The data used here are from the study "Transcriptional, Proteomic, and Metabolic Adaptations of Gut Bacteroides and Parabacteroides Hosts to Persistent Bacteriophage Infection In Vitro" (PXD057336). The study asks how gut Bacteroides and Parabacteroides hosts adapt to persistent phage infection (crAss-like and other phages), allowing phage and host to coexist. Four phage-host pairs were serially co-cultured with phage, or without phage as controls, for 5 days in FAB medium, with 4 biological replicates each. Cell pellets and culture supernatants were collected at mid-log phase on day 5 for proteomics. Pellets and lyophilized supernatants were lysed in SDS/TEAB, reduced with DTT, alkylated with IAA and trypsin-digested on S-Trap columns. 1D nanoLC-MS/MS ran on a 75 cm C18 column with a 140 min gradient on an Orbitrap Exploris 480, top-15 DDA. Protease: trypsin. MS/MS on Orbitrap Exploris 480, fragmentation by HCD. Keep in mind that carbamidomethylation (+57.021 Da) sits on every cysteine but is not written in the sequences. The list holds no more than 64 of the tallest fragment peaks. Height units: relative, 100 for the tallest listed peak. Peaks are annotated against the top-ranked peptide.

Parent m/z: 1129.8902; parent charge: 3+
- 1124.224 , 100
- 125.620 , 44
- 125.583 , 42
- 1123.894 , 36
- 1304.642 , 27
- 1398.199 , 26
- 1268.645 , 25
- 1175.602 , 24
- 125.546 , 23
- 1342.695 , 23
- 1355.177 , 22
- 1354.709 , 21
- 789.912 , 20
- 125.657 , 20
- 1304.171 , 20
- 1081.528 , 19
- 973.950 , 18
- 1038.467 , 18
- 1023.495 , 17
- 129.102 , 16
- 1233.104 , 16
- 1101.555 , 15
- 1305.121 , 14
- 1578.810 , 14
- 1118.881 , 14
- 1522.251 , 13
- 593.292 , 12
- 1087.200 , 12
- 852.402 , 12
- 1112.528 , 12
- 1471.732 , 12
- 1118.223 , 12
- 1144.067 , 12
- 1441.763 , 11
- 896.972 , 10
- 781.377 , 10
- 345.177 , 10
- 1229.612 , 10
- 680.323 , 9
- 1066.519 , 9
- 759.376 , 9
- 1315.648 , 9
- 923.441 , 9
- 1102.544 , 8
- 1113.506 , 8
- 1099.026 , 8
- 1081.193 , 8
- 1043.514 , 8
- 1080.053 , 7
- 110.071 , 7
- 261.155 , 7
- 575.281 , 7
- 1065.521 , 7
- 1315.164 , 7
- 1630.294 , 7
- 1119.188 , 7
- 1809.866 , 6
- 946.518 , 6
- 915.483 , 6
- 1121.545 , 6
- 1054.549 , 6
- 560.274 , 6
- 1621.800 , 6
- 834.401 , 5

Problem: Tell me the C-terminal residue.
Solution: The residue is lysine (K).

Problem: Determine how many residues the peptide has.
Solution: The peptide is 31 residues long.

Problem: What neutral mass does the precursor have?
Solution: 3386.649 Da. Working: subtract the proton mass 1.00728 from the m/z, then multiply by 3.

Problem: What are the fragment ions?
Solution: 110.071 Imm-H, 129.102 y1-H2O, 261.155 y2, 345.177 b3, 575.281 b5-H2O, 593.292 b5, 680.323 b6, 759.376 y7, 781.377 b7, 789.912 y14++, 834.401 b8-H2O, 852.402 b8, 896.972 y16++, 915.483 y8, 923.441 b9, 946.518 y17++, 973.950 b18++, 1023.495 b19++, 1038.467 b10, 1054.549 y19++, 1080.053 b20++, 1087.200 y30+++, 1101.555 y10, 1123.894 precursor-H2O+++, 1124.224 precursor-NH3+++, 1144.067 b21++, 1175.602 y21++, 1229.612 y11, 1233.104 y22++, 1268.645 y23++, 1304.171 y24++, 1315.164 b24++, 1342.695 y12, 1355.177 b25-NH3++, 1398.199 y26++, 1441.763 y13, 1471.732 y27++, 1522.251 y28++, 1578.810 y14, 1621.800 y30-NH3++, 1630.294 y30++, 1809.866 b17

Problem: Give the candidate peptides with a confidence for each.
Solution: KSETFSTAADNQSEVTIHVLQGERPMAAQNK 0.99